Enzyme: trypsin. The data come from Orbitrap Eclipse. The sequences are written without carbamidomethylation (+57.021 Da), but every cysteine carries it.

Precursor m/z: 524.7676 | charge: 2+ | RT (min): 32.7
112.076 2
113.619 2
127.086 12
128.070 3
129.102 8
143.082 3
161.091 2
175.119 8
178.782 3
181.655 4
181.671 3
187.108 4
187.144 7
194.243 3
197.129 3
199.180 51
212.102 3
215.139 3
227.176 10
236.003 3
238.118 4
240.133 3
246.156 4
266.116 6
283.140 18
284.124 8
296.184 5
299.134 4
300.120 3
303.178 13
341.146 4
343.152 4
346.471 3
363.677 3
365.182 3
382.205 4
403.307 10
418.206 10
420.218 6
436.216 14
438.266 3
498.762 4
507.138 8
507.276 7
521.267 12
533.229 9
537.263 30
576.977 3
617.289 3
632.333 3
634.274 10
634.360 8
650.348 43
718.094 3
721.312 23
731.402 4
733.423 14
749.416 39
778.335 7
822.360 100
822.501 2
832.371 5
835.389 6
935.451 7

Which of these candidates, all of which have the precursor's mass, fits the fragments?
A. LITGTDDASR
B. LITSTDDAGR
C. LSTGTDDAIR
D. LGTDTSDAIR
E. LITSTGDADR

The answer is LITSTDDAGR, option B.

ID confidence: 99%
Annotation: 175.119: y1; 199.180: a2; 227.176: b2; 303.178: y3; 418.206: y4; 533.229: y5; 634.274: y6; 721.312: y7; 822.360: y8; 935.451: y9